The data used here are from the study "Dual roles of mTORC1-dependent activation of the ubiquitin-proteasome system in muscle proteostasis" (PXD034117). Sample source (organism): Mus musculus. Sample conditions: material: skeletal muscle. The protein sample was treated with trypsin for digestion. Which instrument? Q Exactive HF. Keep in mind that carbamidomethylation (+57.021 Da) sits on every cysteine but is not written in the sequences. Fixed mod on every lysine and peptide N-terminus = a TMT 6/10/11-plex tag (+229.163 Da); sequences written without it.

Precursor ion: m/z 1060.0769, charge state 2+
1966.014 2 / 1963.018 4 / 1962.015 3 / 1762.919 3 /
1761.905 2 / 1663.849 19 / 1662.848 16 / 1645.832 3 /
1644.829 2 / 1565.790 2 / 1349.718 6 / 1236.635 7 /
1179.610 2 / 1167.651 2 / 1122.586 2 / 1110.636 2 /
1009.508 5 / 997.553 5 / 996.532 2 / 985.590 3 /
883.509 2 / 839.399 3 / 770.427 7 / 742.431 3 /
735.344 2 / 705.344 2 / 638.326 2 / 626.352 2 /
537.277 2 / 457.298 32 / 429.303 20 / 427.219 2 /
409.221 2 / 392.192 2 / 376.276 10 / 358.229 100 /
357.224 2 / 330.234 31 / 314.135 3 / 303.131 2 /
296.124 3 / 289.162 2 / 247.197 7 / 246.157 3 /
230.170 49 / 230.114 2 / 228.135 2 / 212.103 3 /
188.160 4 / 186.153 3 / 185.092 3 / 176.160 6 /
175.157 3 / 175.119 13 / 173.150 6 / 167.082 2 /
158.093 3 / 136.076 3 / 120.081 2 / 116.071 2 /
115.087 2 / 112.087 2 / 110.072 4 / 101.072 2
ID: QVPSELGGLGLSNTQYAR
Estimated confidence: 0.99
Modified residues: only the fixed ones
Formula: C89[13C]4H152N25[15N]O30
Calculated mass: 2118.1272 Da
Mass error: +5.7 ppm
Intensity explained: 85%
From protein: Very long-chain specific acyl-CoA dehydrogenase, mitochondrial (Acadvl, P50544)
Position in protein: 146-163
Peptide ends: one end was not made by the enzyme
Identified fragments:
Imm-Q	101.072
Imm-R-NH3	112.087
Imm-Y	136.076
y1-NH3+	158.093
internal PS-H2O	167.082
y1+	175.119
internal PS	185.092
internal TQ-H2O	212.103
internal LGG	228.135
internal TQ	230.114
cleaved tag	230.170
y2+	246.157
internal PSE-H2O	296.124
internal SNT	303.131
internal PSE	314.135
a1+	330.234
b1+	358.229
y3-NH3+	392.192
y3+	409.221
internal PSEL	427.219
a2+	429.303
b2+	457.298
y4+	537.277
y5+	638.326
y6-NH3+	735.344
a5+	742.431
b5+	770.427
y7+	839.399
b6+	883.509
b8+	997.553
y9+	1009.508
b9+	1110.636
y10+	1122.586
b10+	1167.651
y11+	1179.610
y12+	1236.635
y13+	1349.718
y15+	1565.790
y16-H2O+	1644.829
y16-NH3+	1645.832
y16+	1662.848
y16+ isotope	1663.849
y17+	1761.905
y17+ isotope	1762.919